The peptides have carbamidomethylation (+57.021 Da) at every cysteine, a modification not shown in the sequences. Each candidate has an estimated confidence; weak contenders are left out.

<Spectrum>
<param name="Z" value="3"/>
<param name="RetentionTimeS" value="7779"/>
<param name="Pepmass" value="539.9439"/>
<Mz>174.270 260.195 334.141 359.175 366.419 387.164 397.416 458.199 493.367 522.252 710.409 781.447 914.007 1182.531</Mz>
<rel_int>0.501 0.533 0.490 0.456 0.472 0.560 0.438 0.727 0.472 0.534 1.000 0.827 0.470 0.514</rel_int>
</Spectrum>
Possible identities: {"EAGFAFDVAYTSVLK": "tentative, 60%"}
Interpreted peaks:
260.195: y(2)
710.409: y(6)
781.447: y(7)
387.164: b(4)-18
458.199: b(5)-18
334.141: internal AFD

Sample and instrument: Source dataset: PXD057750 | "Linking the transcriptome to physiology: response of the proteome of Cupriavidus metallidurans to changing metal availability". The sample material stems from Cupriavidus metallidurans CH34. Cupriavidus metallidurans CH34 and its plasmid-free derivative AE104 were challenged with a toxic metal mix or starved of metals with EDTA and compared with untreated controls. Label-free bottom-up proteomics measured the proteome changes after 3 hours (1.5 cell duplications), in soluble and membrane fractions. Recorded for this sample: medium: Tris-buffered mineral salt medium with sodium gluconate. Cleavage enzyme: trypsin. Fragmentation: HCD; instrument: Orbitrap Exploris 480.